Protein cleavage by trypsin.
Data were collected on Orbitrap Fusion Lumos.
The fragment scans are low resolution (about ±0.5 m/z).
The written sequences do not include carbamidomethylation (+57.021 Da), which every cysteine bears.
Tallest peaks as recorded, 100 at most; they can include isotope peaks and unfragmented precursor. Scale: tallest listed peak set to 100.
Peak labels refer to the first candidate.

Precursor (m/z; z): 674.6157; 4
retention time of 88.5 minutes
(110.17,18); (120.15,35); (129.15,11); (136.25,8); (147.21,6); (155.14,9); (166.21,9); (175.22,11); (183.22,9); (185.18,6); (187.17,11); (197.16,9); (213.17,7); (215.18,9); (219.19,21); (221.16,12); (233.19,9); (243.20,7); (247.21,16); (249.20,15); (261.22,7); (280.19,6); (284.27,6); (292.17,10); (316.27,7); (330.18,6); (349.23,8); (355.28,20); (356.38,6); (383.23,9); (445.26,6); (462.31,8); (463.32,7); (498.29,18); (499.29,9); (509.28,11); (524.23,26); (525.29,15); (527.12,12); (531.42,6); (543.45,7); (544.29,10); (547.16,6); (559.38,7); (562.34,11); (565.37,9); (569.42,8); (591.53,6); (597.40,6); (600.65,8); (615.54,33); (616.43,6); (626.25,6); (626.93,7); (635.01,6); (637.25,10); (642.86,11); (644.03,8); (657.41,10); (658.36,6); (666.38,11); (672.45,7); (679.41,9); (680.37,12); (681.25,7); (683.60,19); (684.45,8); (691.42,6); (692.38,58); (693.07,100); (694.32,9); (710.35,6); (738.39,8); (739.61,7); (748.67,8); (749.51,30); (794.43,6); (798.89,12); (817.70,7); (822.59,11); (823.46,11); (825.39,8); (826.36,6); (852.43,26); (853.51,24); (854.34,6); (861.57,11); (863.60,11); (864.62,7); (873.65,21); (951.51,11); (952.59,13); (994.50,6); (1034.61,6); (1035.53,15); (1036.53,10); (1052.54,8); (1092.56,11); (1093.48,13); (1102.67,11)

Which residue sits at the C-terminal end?
Arginine, symbol R.

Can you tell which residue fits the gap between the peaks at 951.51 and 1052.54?
It works out to 101.03, which fits threonine (T) (residue mass 101.05).

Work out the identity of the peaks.
Imm-H = 110.17, Imm-F = 120.15, Imm-Y = 136.25, y1 = 175.22, b3 = 355.28, b3 iso1 = 356.38, y4 = 524.23, b10++ = 527.12, b5 = 565.37, y17+++ or y11++ = 615.54, y5 = 637.25, y13++ = 692.38, y6 = 738.39, y7 = 825.39, b8 = 852.43, b9 = 951.51, b10-H2O = 1034.61, y9 = 1035.53, y9 iso1 = 1036.53, b10 = 1052.54, y10 = 1092.56

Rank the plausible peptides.
KLLPLGDDVTFIPGHGPLSTLGYER (prob. 0.99)

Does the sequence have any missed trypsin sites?
After K1; 1 in total.